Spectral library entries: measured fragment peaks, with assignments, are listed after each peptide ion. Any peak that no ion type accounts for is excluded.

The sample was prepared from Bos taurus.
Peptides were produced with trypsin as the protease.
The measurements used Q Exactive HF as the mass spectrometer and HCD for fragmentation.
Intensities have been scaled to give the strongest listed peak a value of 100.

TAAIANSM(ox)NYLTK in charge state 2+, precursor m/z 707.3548
pic 145.097 / 17 [a2] | pic 147.113 / 23 [y1] |
pic 173.092 / 80 [b2] | pic 226.119 / 15 [b3-H2O] |
pic 230.150 / 11 [y2-H2O] | pic 244.129 / 100 [b3] |
pic 248.161 / 21 [y2] | pic 329.217 / 19 [a4] |
pic 339.204 / 17 [b4-H2O] | pic 357.211 / 16 [b4] |
pic 410.241 / 18 [b5-H2O] | pic 872.419 / 20 [y7] |
pic 986.460 / 47 [y8] | pic 993.498 / 24 [y9-CH4SO] |
pic 1040.478 / 14 [y9-NH3] | pic 1057.492 / 64 [y9] |
pic 1153.556 / 18 [y10-NH3] | pic 1170.579 / 19 [y10] |
pic 1241.620 / 13 [y11]
Confidence in the match: very strong

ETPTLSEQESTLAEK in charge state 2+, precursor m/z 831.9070
pic 147.113 / 6 [y1] | pic 171.113 / 9 [int TP-CO] |
pic 181.097 / 10 [int TP-H2O] | pic 199.107 / 12 [int TP] |
pic 203.102 / 6 [a2] | pic 213.087 / 6 [b2-H2O] |
pic 231.098 / 4 [b2] | pic 276.156 / 6 [y2] |
pic 294.183 / 12 [int PTL-H2O] | pic 312.192 / 4 [int PTL] |
pic 347.193 / 12 [y3] | pic 399.224 / 4 [int PTLS] |
pic 411.187 / 11 [b4-H2O] | pic 429.197 / 3 [b4] |
pic 460.276 / 5 [y4] | pic 524.271 / 7 [b5-H2O] |
pic 528.265 / 3 [int PTLSE] | pic 561.328 / 4 [y5] |
pic 611.309 / 3 [b6-H2O] | pic 617.805 / 2 [y11²⁺] |
pic 648.360 / 11 [y6] | pic 707.858 / 12 [y13-H2O²⁺] |
pic 716.862 / 100 [y13²⁺] | pic 767.380 / 4 [y14²⁺] |
pic 777.405 / 10 [y7] | pic 888.428 / 5 [y8-NH3] |
pic 905.454 / 16 [y8] | pic 1034.497 / 15 [y9] |
pic 1103.516 / 3 [y10-H2O] | pic 1121.533 / 63 [y10] |
pic 1234.617 / 17 [y11] | pic 1335.663 / 5 [y12] |
pic 1336.661 / 7 [y12 13C] | pic 1432.718 / 11 [y13]
Confidence in the match: very strong